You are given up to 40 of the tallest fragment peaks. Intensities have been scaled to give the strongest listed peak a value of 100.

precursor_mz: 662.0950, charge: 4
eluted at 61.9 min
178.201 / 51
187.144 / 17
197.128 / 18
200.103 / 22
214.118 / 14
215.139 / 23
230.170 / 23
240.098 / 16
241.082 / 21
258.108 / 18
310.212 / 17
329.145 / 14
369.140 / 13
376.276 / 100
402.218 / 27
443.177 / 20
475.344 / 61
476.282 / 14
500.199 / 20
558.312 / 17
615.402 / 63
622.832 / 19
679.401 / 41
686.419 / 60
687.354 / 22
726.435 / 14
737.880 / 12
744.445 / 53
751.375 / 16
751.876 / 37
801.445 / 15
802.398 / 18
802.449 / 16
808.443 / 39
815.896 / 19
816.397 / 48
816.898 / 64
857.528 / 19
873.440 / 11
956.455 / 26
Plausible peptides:
1) ITLEGPTEDVNVAQEQIEGM[Oxidation]VK[TMT6plex] - 0.90
PTMs: oxidation on M20 and a TMT 6/10/11-plex tag on K22
Formula: C110[13C]4H190N27[15N]O41S
Theoretical neutral mass: 2644.3469 Da
Explained intensity: 47%
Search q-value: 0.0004
Source protein: Vigilin (Hdlbp, Q8VDJ3)
Protein positions: 408-429
Protein's organism: Mus musculus
Order taken from the database: I1-T2, L3-D9, V10-I17, G19-M20
Peak labels: 187.14 (a2), 197.13 (b2-H2O), 215.14 (b2), 230.17 (tag ion), 310.21 (b3-H2O), 329.15 (int(DVN)), 376.28 (y1), 443.18 (int(PTED)), 475.34 (y2), 615.40 (y4-CH4SO), 679.40 (y4), 744.45 (y5-CH4SO), 808.44 (y5), 857.53 (y6-CH4SO), 956.46 (b9)

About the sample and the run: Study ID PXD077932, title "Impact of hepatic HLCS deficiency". Sample species: Mus musculus. Experimental condition: run type: fraction series; material: liver; genotype: Hlcs floxed; time: 24 h fasted; tmt mix: eGFP-injected control and iCre-injected Hlcs liver knockout; fraction: 10. The enzyme used for digestion was trypsin. Run on Orbitrap Fusion Lumos, fragmented with HCD.